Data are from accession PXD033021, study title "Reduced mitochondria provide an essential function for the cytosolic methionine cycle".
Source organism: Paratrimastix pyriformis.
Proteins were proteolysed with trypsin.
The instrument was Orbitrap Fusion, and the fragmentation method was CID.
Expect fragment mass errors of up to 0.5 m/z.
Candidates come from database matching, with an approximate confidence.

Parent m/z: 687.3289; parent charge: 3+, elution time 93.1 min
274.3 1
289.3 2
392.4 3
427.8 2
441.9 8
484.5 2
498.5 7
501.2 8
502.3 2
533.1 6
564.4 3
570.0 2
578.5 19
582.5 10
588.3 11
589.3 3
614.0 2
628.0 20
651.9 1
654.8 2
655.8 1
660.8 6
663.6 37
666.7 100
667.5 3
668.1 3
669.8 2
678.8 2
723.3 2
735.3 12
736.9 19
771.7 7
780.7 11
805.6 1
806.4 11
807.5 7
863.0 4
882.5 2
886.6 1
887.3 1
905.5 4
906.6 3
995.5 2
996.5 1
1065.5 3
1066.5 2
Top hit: [TMT6plex]-DHQ[Deamidated]GDVLC[Carbamidomethyl]VAFSPDNR (good)
Precursor error: +0.8 ppm | Backbone bonds with an ion: 9 of 15 | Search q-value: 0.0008 | From protein: Guanine nucleotide-binding protein (PAPYR_234, A0ABQ8UVT2) | Precursor neutral mass: 2058.965 Da | Stretches of unproven order: D1-D5, P13-D14, N15-R16
What each peak is: y2 289.3 | b5^2 392.4 | b6^2 441.9 | b7^2 498.5 | y4 501.2 | y4 M+1 502.3 | y9^2 533.1 | b8^2 578.5 | y5 588.3 | y5 M+1 589.3 | b9^2 628.0 | b10^2 663.6 | y6 735.3 | b11^2 736.9 | b12^2 or y14-H2O^2 780.7 | y7 806.4 | y7 M+1 807.5 | y8 905.5 | y8 M+1 906.6 | b7 995.5 | b7 M+1 996.5 | y9 1065.5 | y9 M+1 1066.5